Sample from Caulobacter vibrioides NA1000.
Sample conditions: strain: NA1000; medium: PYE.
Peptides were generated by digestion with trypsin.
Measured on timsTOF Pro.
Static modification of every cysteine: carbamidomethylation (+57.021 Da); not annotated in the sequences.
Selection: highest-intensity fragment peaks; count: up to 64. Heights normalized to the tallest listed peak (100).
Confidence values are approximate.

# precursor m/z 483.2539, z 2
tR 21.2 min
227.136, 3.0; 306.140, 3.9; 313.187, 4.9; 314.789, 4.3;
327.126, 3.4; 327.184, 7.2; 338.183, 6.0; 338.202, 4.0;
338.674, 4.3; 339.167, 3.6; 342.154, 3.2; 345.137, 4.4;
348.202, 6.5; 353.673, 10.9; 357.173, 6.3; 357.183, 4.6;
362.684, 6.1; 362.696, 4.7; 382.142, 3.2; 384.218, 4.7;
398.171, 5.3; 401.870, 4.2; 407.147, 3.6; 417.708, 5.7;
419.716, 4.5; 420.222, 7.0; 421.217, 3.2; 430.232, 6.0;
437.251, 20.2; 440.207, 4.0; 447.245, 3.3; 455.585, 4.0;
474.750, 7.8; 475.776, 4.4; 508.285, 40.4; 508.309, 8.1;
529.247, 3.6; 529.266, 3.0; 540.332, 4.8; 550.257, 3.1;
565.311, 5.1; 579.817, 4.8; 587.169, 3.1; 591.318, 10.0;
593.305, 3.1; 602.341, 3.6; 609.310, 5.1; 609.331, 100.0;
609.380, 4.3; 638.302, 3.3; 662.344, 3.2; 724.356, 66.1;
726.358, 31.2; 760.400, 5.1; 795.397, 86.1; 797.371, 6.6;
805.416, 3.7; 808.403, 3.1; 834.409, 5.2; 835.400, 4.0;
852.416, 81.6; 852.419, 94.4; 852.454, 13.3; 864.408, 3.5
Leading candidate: LGADTAVYR (very high)
Modified residues: none | Formula: C42H68N12O14 | Theoretical neutral mass: 964.4978 Da | Precursor mass error: -4.7 ppm | Backbone bonds with an ion: 7 of 8 | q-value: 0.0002 | Peptide ends: one end was not made by the enzyme | Residues the ladder does not order: Y8-R9
Ion assignments:
m/z 338.183: y2+
m/z 339.167: b4-H2O+
m/z 345.137: int GADT
m/z 353.673: y6-H2O++
m/z 357.173: b4+
m/z 362.684: y6++
m/z 417.708: y8-H2O++
m/z 420.222: y3-NH3+
m/z 437.251: y3+
m/z 440.207: b5-H2O+
m/z 474.750: parent-NH3++
m/z 508.285: y4+
m/z 529.266: b6+
m/z 591.318: y5-H2O+
m/z 609.331: y5+
m/z 724.356: y6+
m/z 795.397: y7+
m/z 834.409: y8-H2O+
m/z 835.400: y8-NH3+
m/z 852.419: y8+